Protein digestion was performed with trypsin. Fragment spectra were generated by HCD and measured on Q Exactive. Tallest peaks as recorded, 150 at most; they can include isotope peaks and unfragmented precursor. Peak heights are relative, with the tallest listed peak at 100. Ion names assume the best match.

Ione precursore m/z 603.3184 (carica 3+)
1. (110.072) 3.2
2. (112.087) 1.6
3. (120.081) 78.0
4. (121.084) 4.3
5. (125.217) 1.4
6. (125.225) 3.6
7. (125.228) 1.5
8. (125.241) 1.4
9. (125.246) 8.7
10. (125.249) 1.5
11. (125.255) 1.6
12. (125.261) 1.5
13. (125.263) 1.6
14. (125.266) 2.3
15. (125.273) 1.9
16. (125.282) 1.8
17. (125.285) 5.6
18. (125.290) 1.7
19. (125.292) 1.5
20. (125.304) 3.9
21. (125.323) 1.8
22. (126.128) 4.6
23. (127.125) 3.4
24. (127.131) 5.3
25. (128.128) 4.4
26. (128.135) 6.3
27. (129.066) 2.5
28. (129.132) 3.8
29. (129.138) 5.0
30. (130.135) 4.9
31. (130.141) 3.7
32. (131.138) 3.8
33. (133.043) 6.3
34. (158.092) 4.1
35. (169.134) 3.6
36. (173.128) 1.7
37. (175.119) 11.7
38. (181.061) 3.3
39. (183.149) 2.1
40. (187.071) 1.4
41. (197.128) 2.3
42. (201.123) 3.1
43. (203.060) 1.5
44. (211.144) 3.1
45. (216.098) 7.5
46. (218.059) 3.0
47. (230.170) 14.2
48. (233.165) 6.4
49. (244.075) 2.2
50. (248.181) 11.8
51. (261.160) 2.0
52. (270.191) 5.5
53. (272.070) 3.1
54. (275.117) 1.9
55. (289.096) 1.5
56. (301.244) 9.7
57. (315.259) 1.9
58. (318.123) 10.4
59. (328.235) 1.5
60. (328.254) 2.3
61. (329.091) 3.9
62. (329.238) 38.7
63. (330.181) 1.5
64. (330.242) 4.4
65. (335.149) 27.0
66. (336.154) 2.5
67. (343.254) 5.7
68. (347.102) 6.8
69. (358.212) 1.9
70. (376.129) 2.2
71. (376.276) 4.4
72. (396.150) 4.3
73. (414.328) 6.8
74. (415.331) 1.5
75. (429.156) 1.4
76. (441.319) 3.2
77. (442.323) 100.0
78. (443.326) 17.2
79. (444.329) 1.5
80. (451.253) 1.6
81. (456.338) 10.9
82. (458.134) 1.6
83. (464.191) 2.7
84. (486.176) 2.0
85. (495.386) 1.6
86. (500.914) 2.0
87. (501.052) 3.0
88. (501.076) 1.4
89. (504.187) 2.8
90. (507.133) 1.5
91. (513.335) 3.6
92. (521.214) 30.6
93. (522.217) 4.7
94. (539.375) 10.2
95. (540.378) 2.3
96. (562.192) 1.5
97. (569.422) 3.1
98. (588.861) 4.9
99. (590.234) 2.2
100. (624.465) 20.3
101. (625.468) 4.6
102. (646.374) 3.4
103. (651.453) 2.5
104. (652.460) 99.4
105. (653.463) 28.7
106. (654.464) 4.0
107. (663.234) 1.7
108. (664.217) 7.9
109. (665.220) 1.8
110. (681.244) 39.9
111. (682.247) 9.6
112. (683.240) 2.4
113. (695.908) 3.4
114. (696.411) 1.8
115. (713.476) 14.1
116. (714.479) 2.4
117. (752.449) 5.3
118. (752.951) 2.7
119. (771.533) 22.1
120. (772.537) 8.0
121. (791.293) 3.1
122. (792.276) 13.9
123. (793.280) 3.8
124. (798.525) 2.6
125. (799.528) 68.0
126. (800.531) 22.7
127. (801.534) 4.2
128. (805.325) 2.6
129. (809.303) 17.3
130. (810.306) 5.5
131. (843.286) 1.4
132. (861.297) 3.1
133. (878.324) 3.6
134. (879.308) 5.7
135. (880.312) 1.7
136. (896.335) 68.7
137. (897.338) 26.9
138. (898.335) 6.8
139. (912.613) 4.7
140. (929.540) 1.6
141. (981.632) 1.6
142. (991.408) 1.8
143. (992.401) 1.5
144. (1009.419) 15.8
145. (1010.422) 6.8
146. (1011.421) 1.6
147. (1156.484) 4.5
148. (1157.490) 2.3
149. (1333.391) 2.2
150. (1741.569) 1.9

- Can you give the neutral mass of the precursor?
  1806.933 Da, obtained as 3 × (m/z − 1.00728).

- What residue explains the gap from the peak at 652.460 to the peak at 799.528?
  Between the peaks lies a gap of 147.068, matching phenylalanine (F), for which the residue mass is 147.068.

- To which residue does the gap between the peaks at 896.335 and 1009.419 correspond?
  Spacing 113.084 -> leucine or isoleucine (L/I), residue mass 113.084.

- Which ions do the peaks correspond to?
  imm R-NH3 = 112.09, imm F = 120.08, imm F 13C = 121.08, reporter ion = 126.13, reporter ion = 127.13, reporter ion = 127.13, reporter ion = 128.13, reporter ion = 128.14, reporter ion = 129.13, reporter ion = 129.14, reporter ion = 130.14, reporter ion = 130.14, reporter ion = 131.14, imm C(cam) = 133.04, y1-NH3 = 158.09, internal IS-CO = 173.13, y1 = 175.12, internal IP-CO = 183.15, internal GE = 187.07, internal IS = 201.12, internal IP = 211.14, internal SQ = 216.10, internal C[Carbamidomethyl]G = 218.06, whole tag = 230.17, internal LF-CO = 233.17, internal LF = 261.16, internal QC[Carbamidomethyl] = 289.10, a1 = 301.24, y2-NH3 = 318.12, internal C[Carbamidomethyl]GE-H2O = 329.09, b1 = 329.24, b1 13C = 330.24, y2 = 335.15, y2 13C = 336.15, internal C[Carbamidomethyl]GE = 347.10, internal PLF = 358.21, internal SQC[Carbamidomethyl] = 376.13, y6-H2O^2 = 396.15, a2 = 414.33, a2 13C = 415.33, b2 = 442.32, b2 13C = 443.33, b2 13C2 = 444.33, y3 = 464.19, y4-NH3 = 504.19, internal C[Carbamidomethyl]GEC[Carbamidomethyl] = 507.13, y4 = 521.21, y4 13C = 522.22, b3 = 539.38, b3 13C = 540.38, a4 = 624.47, a4 13C = 625.47, b4 = 652.46, b4 13C = 653.46, b4 13C2 = 654.46, y5-H2O = 663.23, y5-NH3 = 664.22, y5-NH3 13C = 665.22, y5 = 681.24, y5 13C = 682.25, a5 = 771.53, a5 13C = 772.54, y6-H2O = 791.29, y6-NH3 = 792.28, y6-NH3 13C = 793.28, b5 = 799.53, b5 13C = 800.53, b5 13C2 = 801.53, y6 = 809.30, y6 13C = 810.31, y7-H2O = 878.32, y7-NH3 = 879.31, y7-NH3 13C = 880.31, y7 = 896.34, y7 13C = 897.34, y7 13C2 = 898.34, b6 = 912.61, b7-H2O = 981.63, y8-H2O = 991.41, y8 = 1009.42, y8 13C = 1010.42, y8 13C2 = 1011.42, y9 = 1156.48, y9 13C = 1157.49

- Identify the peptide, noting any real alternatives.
  [TMT6plex]-VIPLFISQC[Carbamidomethyl]GEC[Carbamidomethyl]R - 0.99

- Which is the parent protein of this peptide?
  Alcohol dehydrogenase 8b (LOC115543782, A0A8C4ZCS5), residues 91 to 103.